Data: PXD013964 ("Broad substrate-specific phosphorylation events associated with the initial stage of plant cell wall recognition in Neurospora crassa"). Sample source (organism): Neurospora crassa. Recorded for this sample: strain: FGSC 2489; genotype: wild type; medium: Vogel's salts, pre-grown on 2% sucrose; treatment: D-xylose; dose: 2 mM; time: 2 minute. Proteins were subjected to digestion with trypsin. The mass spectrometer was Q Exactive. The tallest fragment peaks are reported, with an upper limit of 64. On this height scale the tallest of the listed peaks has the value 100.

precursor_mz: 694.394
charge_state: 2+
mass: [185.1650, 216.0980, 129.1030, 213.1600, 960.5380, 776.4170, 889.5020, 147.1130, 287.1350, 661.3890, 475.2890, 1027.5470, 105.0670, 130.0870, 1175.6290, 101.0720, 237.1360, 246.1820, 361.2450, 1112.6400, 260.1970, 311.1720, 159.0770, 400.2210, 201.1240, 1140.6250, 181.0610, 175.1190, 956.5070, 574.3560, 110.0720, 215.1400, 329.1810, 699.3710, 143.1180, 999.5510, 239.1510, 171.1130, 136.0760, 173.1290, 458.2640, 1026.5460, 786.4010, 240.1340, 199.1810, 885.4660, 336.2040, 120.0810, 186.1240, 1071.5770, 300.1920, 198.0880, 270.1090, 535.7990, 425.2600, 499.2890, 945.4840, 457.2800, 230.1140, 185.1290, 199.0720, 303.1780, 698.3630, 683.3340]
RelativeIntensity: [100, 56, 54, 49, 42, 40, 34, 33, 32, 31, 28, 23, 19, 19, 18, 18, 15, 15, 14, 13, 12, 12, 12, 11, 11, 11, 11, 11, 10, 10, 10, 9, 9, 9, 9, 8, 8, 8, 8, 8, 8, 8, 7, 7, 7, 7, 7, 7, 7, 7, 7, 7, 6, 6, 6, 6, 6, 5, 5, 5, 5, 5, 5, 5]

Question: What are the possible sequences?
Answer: VLSQALDSVNTLK
Match probability: 99%
Close rivals: none found

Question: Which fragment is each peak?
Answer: a2 (185.17), internal SQ (216.10), y1-H2O (129.10), b2 (213.16), y9 (960.54), y7 (776.42), y8 (889.50), y1 (147.11), internal SQA (287.14), y6 (661.39), y4 (475.29), b10 (1027.55), y1-NH3 (130.09), y11 (1175.63), Imm-Q (101.07), y3 (361.25), y2 (260.20), internal LSQ-H2O (311.17), internal LSQA (400.22), internal LS (201.12), y5 (574.36), internal TL (215.14), internal LSQ (329.18), a10 (999.55), internal LS-CO (173.13), y4-NH3 (458.26), y10-NH3 (1071.58), b3 (300.19), internal SQ-H2O (198.09), y10-H2O^2 (535.80), b5 (499.29), y4-H2O (457.28), internal AL (185.13)

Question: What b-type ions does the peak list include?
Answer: b2, b3, b5 and b10.

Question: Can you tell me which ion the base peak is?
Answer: It is a2 at m/z 185.1650: the first 2 residues (VL), charge 1+, minus CO.